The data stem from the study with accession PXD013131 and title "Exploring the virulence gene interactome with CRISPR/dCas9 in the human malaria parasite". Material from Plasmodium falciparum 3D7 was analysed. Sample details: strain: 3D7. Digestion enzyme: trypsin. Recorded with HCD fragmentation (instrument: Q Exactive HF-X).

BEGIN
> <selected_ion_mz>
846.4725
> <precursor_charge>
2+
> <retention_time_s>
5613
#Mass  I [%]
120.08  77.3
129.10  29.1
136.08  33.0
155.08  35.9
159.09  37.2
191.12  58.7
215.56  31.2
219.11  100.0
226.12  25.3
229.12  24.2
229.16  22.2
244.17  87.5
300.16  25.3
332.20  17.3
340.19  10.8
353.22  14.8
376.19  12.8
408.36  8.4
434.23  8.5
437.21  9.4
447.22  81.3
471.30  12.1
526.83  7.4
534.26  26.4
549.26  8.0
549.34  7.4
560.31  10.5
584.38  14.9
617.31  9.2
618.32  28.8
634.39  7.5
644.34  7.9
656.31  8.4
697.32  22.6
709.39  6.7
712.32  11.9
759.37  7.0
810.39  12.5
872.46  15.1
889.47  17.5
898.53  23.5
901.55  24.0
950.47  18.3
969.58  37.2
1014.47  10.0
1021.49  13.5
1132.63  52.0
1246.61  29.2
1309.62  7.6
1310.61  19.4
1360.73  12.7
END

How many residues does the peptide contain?
15 residues long.

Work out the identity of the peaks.
244.17 y2+ +PK
471.30 y4+ +NI
584.38 y5+ +L
898.53 y8+ +NSL
969.58 y9+ +A
1132.63 y10+ +Y
1360.73 y12+ +DI
219.11 b2+ +FA
332.20 b3+ +L
447.22 b4+ +D
560.31 b5+ +I
129.10 y1-H2O+
191.12 a2+
229.12 internal-LD
300.16 internal-ALD
120.08 immonium F
136.08 immonium Y

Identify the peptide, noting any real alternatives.
FALDIYANSLLNIPK
P(correct): 0.99

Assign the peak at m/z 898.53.
The peak at m/z 898.53 is assigned to y8+, which represents the last 8 residues (NSLLNIPK), charge 1+.

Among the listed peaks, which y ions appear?
y2, y4, y5, y8, y9, y10 and y12.

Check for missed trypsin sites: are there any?
No.